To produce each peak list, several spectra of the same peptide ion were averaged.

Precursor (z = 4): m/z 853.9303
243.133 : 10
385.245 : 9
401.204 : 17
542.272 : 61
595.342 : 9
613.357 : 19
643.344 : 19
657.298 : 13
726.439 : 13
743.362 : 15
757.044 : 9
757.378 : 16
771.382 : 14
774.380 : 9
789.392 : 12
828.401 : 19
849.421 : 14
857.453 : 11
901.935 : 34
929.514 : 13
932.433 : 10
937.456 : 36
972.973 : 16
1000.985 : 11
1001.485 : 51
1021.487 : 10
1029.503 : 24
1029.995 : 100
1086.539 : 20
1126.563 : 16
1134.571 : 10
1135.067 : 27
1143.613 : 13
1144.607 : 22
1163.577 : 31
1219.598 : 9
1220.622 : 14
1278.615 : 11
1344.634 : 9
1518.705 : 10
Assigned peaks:
| m/z | ion |
|---|---|
| 243.133 | y3++ |
| 542.272 | y4 |
| 657.298 | y5 |
| 771.382 | y13++ |
| 828.401 | y14++ |
| 901.935 | y15++ |
| 937.456 | y16++ |
| 972.973 | y17++ |
| 1001.485 | y18++ |
| 1029.995 | y19++ |
| 1086.539 | y20++ |
| 1135.067 | y21++ |
| 757.044 | y21+++ |
| 1163.577 | y22++ |
| 1278.615 | y24++ |
| 385.245 | b4 |
| 613.357 | b6 |
| 726.439 | b7 |
| 1144.607 | b11 |
| 1134.571 | y10-NH3 |
| 1021.487 | y19-NH3++ |
| 1219.598 | y23-NH3++ |
| 595.342 | b6-H2O |
| 849.421 | parent-H2O++++ |
| 401.204 | internal-TALD |
| 757.378 | y21+++ isotope |
Match: IVTALDIMTEGPLGGAAFNNEFGRPALN[Deamidated]GYFR
Certainty: 99%
Mods: deamidation on N28; Calculated mass: 3411.6922 Da; Bonds covered: 17 of 31; Source protein: Phosphoribosylformylglycinamidine synthase (purL, P15254); Species: Escherichia coli

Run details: Species: Escherichia coli. Spectra were acquired by HCD fragmentation.